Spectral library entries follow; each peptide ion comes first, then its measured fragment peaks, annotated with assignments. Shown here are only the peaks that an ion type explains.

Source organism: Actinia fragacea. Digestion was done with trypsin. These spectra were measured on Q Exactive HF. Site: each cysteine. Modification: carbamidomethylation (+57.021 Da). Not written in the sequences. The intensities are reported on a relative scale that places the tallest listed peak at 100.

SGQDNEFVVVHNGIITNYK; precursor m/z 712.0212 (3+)
    101.071|54 = imm. Q
    102.055|17 = imm. E
    110.071|46 = imm. H
    120.080|75 = imm. F
    129.102|45 = y(1)-H2O
    130.086|21 = y(1)-NH3
    136.075|100 = imm. Y
    145.060|22 = b(2)
    147.112|29 = y(1)
    263.138|42 = y(4)(2+)
    358.134|30 = internal QDN
    525.263|19 = y(4)
    530.279|39 = y(9)(2+)
    629.348|16 = y(11)(2+)
    678.881|18 = y(12)(2+)
    752.415|24 = y(13)(2+)
    808.445|18 = y(7)
    922.492|24 = y(8)
    931.466|15 = y(16)(2+)
    1059.548|30 = y(9)
    1158.618|19 = y(10)
Confidence: 99%